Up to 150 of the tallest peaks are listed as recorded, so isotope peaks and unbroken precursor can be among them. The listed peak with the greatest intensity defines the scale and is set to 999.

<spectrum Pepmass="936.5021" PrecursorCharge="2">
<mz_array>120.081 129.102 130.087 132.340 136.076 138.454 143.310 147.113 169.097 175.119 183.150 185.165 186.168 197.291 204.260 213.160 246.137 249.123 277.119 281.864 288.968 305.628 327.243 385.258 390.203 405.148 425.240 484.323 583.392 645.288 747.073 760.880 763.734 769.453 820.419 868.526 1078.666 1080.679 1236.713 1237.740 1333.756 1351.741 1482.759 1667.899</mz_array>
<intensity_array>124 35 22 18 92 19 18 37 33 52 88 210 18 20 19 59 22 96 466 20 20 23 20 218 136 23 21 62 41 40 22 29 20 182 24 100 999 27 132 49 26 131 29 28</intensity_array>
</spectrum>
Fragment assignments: 1078.666 y10, 277.119 b2, 385.258 y3, 185.165 int(IV-CO), 769.453 y7, 390.203 b3, 1236.713 y12, 1351.741 y13, 120.081 F immonium, 868.526 y8, 249.123 a2, 484.323 y4, 213.160 int(IV), 175.119 y1, 583.392 y5, 1333.756 y13-H2O, 425.240 int(EVVP), 186.168 int(IV-CO) iso1
Peptide: FEIMDGTPIVGEVVPIR - 99%
PTMs: none | Chemical formula: C85H138N20O25S | Calculated mass: 1870.9863 Da | Explained intensity: 79% | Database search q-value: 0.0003 | Protein match: Vacuolar sorting-associated protein-like, putative (Tb11.01.1770, Q383S8) | Residues whose order the peaks leave open: F1-E2, G6-T7, P8-I9, G11-E12, P15-I16

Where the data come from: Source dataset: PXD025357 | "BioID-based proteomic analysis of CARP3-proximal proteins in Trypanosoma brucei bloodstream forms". Taxonomy: Trypanosoma brucei. The sample: material: cells; time: bloodstream form. Digest: trypsin. Mass spectrometer used: Q Exactive. Multiply charged fragments may be listed at their singly charged m/z, since the data were charge-deconvoluted.